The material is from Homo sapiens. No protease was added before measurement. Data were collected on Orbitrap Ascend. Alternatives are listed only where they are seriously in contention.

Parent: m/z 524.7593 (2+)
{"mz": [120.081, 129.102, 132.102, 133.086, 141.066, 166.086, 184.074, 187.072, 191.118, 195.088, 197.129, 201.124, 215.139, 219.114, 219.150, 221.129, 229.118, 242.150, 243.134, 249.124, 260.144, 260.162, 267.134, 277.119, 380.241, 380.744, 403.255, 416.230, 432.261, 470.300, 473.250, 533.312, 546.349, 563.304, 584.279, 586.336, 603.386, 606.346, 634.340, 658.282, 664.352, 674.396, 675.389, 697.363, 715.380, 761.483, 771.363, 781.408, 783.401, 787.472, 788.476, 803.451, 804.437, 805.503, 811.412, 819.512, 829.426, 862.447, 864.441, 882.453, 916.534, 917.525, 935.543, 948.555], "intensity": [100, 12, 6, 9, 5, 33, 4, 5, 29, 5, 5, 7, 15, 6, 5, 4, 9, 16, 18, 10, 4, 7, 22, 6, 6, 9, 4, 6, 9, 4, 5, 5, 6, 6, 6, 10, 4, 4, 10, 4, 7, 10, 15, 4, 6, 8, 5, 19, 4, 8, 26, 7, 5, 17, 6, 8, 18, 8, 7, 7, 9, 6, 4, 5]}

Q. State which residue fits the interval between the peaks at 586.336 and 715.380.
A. Gap of 129.044 observed, consistent with residue mass 129.043 for glutamate (E).

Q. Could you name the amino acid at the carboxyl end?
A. L/I, leucine or isoleucine.

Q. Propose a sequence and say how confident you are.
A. ADFEIGHFL
Certainty: 0.99

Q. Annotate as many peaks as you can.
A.
| m/z | ion |
|---|---|
| 120.08 | imm F |
| 132.10 | y1 |
| 187.07 | b2 |
| 416.23 | y3 |
| 473.25 | y4 |
| 586.34 | y5 |
| 697.36 | y6-H2O |
| 715.38 | y6 |
| 862.45 | y7 |
Further peaks fit a co-eluting peptide: AFMKGVFTF (2+, m/z 524.27): y1 166.09, b2 219.11, y2 267.13, b6 634.34, b7 781.41, y7 829.43, b8 882.45